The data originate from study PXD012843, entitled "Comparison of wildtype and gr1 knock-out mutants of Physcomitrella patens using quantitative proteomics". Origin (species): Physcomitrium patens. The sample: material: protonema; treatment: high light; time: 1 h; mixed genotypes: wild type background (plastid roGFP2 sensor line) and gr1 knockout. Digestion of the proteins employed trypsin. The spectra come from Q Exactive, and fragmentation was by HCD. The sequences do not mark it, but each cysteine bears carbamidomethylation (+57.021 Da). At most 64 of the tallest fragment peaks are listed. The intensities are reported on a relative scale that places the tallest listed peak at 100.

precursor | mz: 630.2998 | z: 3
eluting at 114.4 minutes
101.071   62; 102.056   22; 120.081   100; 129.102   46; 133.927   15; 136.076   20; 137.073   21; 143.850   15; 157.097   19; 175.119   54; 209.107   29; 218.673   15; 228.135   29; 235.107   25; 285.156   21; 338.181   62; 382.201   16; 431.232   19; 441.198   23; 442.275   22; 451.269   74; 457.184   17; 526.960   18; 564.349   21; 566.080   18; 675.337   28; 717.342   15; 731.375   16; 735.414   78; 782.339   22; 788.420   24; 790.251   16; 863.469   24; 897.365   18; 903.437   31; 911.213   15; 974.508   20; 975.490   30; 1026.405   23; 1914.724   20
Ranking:
#1 FDGHPEVDEQGNILYR (0.99)
Modified residues: none | Theoretical neutral mass: 1887.8751 Da | Bond coverage: 9 of 15 | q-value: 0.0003 | Taxon: Physcomitrium patens
Fragment annotation:
y1 175.119
y2 338.181
y3 451.269
y4 564.349
y6 735.414
y7 863.469
b4 457.184
b7 782.339
b8 897.365
b9 1026.405
y8-18 974.508
y8-17 975.490
a2 235.107
int(NI) 228.135
int(GNI) 285.156
int(PEVD) 441.198
immonium Q 101.071
immonium E 102.056
immonium F 120.081
immonium Y 136.076